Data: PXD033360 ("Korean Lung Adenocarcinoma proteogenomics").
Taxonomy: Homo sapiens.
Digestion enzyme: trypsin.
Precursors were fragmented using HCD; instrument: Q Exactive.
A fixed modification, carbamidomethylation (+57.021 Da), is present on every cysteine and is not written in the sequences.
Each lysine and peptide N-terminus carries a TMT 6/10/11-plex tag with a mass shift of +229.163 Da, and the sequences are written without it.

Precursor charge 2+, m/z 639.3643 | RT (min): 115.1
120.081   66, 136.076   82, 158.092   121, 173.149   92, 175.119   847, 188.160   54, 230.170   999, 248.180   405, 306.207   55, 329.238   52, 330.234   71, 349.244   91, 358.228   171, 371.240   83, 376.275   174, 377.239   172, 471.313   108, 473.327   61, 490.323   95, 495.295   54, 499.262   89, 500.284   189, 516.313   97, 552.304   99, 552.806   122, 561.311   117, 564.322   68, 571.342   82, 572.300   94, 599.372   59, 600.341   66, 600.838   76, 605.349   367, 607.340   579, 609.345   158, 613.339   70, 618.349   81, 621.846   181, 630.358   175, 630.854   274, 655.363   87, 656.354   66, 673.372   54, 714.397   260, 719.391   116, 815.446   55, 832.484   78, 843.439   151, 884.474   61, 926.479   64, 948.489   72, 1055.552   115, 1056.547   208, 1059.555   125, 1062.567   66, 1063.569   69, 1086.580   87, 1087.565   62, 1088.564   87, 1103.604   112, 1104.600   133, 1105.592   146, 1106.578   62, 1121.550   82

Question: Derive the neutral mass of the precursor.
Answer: Applying (m/z − 1.00728) × 2 yields 1276.714 Da.

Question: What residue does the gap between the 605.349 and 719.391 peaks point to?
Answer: Gap 114.042: asparagine (N), residue mass 114.043.

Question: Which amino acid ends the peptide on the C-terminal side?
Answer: The residue is arginine (R).

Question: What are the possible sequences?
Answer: FIDNLRDR (highly likely, 95%)

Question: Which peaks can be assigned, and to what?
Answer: 175.12: y1+ | 673.37: y5+ | 377.24: b1+ | 490.32: b2+ | 605.35: b3+ | 719.39: b4+ | 832.48: b5+ | 1103.60: b7+ | 552.30: b7++ | 158.09: y1-NH3+ | 655.36: y5-H2O+ | 656.35: y5-NH3+ | 815.45: b5-NH3+ | 1086.58: b7-NH3+ | 349.24: a1+ | 630.36: precursor-H2O++ | 630.85: precursor-NH3++ | 499.26: int DNLR | 120.08: immonium F | 230.17: tag ion | 552.81: b7++ M+1 | 1104.60: b7+ M+1